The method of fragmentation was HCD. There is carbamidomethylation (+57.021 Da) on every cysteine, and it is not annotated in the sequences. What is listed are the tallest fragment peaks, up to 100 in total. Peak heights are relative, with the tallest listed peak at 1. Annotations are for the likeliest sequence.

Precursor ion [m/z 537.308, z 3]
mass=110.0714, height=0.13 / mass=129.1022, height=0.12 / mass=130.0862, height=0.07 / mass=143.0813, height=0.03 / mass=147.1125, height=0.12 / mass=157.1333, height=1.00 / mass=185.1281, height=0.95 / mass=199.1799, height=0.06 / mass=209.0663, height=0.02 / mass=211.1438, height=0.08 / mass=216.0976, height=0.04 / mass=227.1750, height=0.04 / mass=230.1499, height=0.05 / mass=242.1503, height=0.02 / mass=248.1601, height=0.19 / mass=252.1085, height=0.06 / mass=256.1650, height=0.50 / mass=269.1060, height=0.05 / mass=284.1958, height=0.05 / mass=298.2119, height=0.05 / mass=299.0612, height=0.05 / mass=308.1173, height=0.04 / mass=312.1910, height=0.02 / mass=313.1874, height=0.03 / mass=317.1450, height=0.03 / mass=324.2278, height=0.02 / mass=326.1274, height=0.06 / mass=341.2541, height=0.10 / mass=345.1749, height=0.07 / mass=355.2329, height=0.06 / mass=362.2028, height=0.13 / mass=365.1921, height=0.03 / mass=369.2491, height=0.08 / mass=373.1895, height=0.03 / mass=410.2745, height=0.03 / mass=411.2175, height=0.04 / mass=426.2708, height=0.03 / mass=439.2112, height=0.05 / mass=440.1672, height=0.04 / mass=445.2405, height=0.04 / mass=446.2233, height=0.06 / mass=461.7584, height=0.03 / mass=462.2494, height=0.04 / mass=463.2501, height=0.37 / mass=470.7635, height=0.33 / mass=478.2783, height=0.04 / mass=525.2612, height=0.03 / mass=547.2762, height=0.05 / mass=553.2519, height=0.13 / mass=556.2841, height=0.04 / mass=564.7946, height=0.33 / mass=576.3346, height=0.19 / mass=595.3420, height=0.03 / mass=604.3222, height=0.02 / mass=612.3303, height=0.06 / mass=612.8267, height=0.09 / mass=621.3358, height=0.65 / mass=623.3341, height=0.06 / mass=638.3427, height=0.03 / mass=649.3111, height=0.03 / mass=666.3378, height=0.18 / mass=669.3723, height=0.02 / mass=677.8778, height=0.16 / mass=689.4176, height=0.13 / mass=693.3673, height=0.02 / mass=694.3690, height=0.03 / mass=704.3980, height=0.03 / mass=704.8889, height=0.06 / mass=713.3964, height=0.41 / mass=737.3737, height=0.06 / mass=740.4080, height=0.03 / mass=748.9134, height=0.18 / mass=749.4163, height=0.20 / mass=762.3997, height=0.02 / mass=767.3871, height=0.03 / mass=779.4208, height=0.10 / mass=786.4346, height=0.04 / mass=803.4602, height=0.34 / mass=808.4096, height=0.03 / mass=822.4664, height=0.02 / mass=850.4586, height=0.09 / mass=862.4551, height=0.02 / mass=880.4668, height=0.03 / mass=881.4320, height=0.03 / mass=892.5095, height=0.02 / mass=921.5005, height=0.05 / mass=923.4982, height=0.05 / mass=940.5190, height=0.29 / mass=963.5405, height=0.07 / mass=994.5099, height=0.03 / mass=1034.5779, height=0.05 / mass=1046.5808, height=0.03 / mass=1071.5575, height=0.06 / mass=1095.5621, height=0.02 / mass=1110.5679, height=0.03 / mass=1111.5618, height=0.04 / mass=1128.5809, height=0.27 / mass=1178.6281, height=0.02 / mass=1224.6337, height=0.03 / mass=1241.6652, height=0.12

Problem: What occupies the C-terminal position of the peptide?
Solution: Lysine [K].

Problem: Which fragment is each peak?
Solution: 110.0714 (Imm-H); 129.1022 (y1-H2O); 130.0862 (y1-NH3); 143.0813 (internal-AA); 147.1125 (y1); 157.1333 (a2); 185.1281 (b2); 199.1799 (internal-IL-CO); 216.0976 (internal-TN); 227.1750 (internal-IL); 230.1499 (y2-H2O); 248.1601 (y2); 252.1085 (internal-HN); 256.1650 (b3); 269.1060 (internal-MH); 284.1958 (internal-ILG); 298.2119 (internal-AIL); 317.1450 (internal-TNT); 326.1274 (internal-GMH); 341.2541 (a4); 345.1749 (y3-NH3); 355.2329 (internal-AILG); 362.2028 (y3); 365.1921 (internal-HNL); 369.2491 (b4); 439.2112 (internal-LGMH); 440.1672 (internal-GMHN); 445.2405 (y4-H2O); 446.2233 (y4-NH3); 461.7584 (y8-H2O 2+); 462.2494 (y8-NH3 2+); 463.2501 (y4); 470.7635 (y8 2+); 478.2783 (internal-HNLI); 556.2841 (y10-NH3 2+); 564.7946 (y10 2+); 576.3346 (y5); 612.3303 (y11-H2O 2+); 612.8267 (y11-NH3 2+); 621.3358 (y11 2+); 677.8778 (y12 2+); 689.4176 (y6); 704.3980 (y13-H2O 2+); 704.8889 (y13-NH3 2+); 713.3964 (y13 2+); 740.4080 (y14-NH3 2+); 748.9134 (y14 2+); 749.4163 (y14 2+ iso1); 786.4346 (y7-NH3); 803.4602 (y7); 921.5005 (b9); 923.4982 (y8-NH3); 940.5190 (y8); 1034.5779 (b10); 1071.5575 (y9); 1110.5679 (y10-H2O); 1111.5618 (y10-NH3); 1128.5809 (y10); 1224.6337 (y11-NH3); 1241.6652 (y11)

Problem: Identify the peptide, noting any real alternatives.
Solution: LAAILGMHNLITNTK 0.99

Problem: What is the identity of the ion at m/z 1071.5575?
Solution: The annotation at m/z 1071.5575 is y9, which stands for the last 9 residues (MHNLITNTK), charge 1+.